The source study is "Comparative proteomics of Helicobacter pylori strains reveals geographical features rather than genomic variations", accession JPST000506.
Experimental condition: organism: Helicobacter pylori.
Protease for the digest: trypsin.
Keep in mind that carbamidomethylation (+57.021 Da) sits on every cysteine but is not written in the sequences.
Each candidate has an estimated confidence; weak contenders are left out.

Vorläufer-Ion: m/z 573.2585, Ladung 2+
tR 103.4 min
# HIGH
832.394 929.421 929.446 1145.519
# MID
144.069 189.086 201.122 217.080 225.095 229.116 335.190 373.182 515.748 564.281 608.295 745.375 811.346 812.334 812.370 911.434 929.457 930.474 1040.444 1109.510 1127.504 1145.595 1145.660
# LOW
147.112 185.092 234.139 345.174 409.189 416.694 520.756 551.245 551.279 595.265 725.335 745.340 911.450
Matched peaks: {"y1": 147.112, "y3": 335.190, "y5": 608.295, "y6": 745.375, "y6^2": 373.182, "y7": 832.394, "y7^2": 416.694, "y8": 929.446, "y9^2": 515.748, "b2": 217.080, "b7": 811.346, "y8-H2O": 911.434, "a2": 189.086, "precursor": 1145.519}
Suggested sequence: DTPSHSWTSK
Probability: 99%
Molecular formula: C49H72N14O18; Monoisotopic mass: 1144.5149 Da; Error: -10.9 ppm; Intensity explained: 52%; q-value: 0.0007; Neutral mass: 1144.502 Da; Order taken from the database: S6-W7, T8-S9